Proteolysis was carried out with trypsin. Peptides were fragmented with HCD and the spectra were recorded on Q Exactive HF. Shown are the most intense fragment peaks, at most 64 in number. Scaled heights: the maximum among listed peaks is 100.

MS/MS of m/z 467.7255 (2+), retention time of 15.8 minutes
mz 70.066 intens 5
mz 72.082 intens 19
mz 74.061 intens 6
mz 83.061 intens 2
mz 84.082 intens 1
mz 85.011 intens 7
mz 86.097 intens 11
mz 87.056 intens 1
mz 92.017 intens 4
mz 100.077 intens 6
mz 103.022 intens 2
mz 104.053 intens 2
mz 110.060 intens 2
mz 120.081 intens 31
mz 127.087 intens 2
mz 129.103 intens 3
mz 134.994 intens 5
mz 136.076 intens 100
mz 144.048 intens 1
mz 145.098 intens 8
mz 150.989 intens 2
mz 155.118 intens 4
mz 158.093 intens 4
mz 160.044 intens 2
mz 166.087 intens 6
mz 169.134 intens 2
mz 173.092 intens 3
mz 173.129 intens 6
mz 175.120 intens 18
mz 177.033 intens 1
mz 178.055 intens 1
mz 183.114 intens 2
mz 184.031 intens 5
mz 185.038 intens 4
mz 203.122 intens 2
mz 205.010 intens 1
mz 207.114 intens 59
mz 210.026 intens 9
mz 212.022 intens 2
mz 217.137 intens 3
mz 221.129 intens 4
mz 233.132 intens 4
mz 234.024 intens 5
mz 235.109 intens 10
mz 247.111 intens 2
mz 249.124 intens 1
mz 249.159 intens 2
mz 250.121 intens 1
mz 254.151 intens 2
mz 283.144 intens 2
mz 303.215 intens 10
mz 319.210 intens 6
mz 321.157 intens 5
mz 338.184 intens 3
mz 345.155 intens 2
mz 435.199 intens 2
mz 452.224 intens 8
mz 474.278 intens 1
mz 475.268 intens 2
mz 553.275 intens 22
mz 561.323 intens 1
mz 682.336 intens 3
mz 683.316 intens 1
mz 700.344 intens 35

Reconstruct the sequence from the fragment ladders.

A neutral mass of 933.436 Da follows from the precursor at m/z 467.7255 with charge 2+.

Stepping through the y ions from the C-terminus, beginning from water plus a proton (19.018):
y1 175.120: +156.102 = R
y2 338.184: +163.064 = Y
y3 452.224: +114.040 = N
y4 553.275: +101.051 = T
y5 700.344: +147.069 = F
Subtracting the last y ion from MH+: 234.10 = tentatively A + Y, or F + S, or H + P, order unknown

From these steps alone: {234.10}FTNYR.

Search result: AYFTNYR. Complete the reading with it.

The gap of 234.10 is AY, calculated 234.100.
The whole peptide comes to 933.434 Da, against 933.436 measured.

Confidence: almost certain
Ion assignments:
immonium T	74.061
immonium N	87.056
immonium F	120.081
immonium Y	136.076
y1-NH3	158.093
y1	175.120
a2	207.114
int(FT-CO)	221.129
b2	235.109
int(FT)	249.124
y2-NH3	321.157
y2	338.184
y3-NH3	435.199
y3	452.224
y4	553.275
y5-H2O	682.336
y5-NH3	683.316
y5	700.344